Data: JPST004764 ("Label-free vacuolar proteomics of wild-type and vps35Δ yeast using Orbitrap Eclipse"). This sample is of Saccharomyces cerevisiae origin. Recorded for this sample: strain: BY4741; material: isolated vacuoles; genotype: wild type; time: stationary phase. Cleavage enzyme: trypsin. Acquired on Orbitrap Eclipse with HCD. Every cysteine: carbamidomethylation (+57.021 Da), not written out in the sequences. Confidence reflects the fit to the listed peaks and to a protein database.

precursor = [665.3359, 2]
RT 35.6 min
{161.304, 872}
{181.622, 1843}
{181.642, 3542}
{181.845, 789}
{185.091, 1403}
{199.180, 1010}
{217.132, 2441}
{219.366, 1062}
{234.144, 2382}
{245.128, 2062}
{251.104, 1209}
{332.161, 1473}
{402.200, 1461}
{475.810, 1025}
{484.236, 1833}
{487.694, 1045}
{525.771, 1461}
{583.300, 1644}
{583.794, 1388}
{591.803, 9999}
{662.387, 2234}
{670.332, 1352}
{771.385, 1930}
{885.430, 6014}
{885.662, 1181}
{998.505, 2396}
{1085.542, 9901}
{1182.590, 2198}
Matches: {"FPSINTSVSYSK": 0.99}
Modified residues: none; Chemical formula: C60H92N14O20; Calculated mass: 1328.6612 Da; Precursor mass error: -3.0 ppm; Matched intensity: 72%; Backbone bonds with an ion: 9 of 11; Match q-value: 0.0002; Source protein: V-type proton ATPase catalytic subunit A (VMA1, P17255); Location: 906-917; Observed mass: 1328.657 Da; Order not shown by the fragments: S9-Y10, S11-K12
Fragment assignments:
234.144	y2
484.236	y4
583.300	y5
670.332	y6
771.385	y7
885.430	y8
998.505	y9
1085.542	y10
1182.590	y11
591.803	y11^2
245.128	b2
332.161	b3
217.132	a2
185.091	PS internal
402.200	NTSV internal